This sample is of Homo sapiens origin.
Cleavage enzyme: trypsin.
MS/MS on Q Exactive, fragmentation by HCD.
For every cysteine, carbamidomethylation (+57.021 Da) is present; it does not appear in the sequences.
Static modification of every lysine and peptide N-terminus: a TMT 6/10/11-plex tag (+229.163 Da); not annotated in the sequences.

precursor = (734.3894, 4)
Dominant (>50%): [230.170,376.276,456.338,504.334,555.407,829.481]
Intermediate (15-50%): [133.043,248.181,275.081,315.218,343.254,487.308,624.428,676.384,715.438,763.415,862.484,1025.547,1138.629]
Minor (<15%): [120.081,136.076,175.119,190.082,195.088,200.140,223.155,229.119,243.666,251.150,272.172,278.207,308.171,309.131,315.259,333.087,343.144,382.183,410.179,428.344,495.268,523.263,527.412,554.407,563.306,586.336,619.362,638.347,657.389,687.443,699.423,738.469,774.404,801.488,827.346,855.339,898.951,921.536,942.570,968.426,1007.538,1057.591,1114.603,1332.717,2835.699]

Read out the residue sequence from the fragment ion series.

The precursor appears at m/z 734.3894 with charge 4+; its neutral mass is 2933.528 Da.

y ladder, read from the C-terminal end, beginning with water plus a proton (19.018):
y1 376.276: +357.258 = K(+229.16)
y2 504.334: +128.058 = Q
y3 619.362: +115.028 = D
y4 676.384: +57.022 = G
y5 763.415: +87.031 = S
y6 862.484: +99.069 = V
y7 1025.547: +163.063 = Y
y8 1138.629: +113.082 = L/I
y10 1332.717: +194.088 = possibly G + H, or P + P (order not shown)
Last y ion to MH+: 1601.82 = a gap, not read here

b series, N-terminal end first, starting from the mass of a proton (1.007):
b1 343.254: +342.247 = L/I with the terminal +229.16
b2 456.338: +113.084 = L/I
b3 555.407: +99.069 = V
b4 715.438: +160.031 = C(+57.02)
b5 829.481: +114.043 = N
b6 942.570: +113.089 = L/I
b7 1057.591: +115.021 = D
b8 1114.603: +57.012 = G

The complement of y 1332.717 lies 488.22 from b 1114.603: a gap, not read here

Combined: LLVCNLDG(488.22 Da)(194.088 Da)LYVSGDQK. These steps give only the mass of each gap. Leu and Ile weigh the same, so both are written L.

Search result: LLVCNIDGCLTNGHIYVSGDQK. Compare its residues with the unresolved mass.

Gap 488.22 -> C(cam)LTN (488.205)
Gap 194.088 -> GH (194.080)
The peptide's calculated mass is 2933.514 Da.

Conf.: 0.99
Annotated peaks: imm. C(cam) = 133.043, imm. Y = 136.076, int. GH = 195.088, int. HI-CO = 223.155, int. ID = 229.119, intact tag = 230.170, int. HI = 251.150, int. CN = 275.081, int. GHI = 308.171, int. NGH = 309.131, a1 = 315.259, int. DGC = 333.087, b1 = 343.254, y1 = 376.276, int. TNGH = 410.179, a2 = 428.344, b2 = 456.338, y2-NH3 = 487.308, y2 = 504.334, a3 = 527.412, b3 = 555.407, y3 = 619.362, y9²⁺ = 638.347, y4 = 676.384, a4 = 687.443, b4 = 715.438, y5 = 763.415, y12²⁺ = 774.404, a5 = 801.488, b5 = 829.481, y6 = 862.484, b14²⁺ = 898.951, b6 = 942.570, y7-H2O = 1007.538, y7 = 1025.547, b7 = 1057.591, b8 = 1114.603, y8 = 1138.629, y10 = 1332.717